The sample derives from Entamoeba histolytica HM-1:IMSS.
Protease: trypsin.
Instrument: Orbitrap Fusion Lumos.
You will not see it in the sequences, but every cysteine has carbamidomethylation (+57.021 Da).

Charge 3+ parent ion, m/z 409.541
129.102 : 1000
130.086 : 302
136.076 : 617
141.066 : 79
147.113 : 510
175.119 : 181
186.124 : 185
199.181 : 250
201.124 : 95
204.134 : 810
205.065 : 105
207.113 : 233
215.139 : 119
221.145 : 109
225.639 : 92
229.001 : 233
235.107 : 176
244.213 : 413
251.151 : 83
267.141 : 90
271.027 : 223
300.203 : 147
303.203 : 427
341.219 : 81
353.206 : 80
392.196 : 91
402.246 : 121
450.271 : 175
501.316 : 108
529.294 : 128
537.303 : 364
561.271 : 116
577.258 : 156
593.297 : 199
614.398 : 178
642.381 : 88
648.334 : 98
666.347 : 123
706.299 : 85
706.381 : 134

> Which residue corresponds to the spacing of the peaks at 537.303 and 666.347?
The residue mass of glutamate (E) is 129.043, which matches the gap of 129.044.

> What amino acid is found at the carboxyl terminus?
That is lysine (K).

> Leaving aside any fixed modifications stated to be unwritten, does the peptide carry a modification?
None to report.

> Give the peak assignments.
129.102 y1-H2O+ | 204.134 y2+ | 147.113 y1+ | 303.203 y3+ | 537.303 y5+ | 130.086 y1-NH3+ | 186.124 y2-H2O+ | 450.271 y4+ | 666.347 y6+ | 561.271 b5+ | 648.334 y6-H2O+ | 225.639 y4++

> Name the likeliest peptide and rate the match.
MKETAESFVGK
Match confidence: very strong

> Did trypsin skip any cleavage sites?
Cleavage was missed after K2, for a total of 1.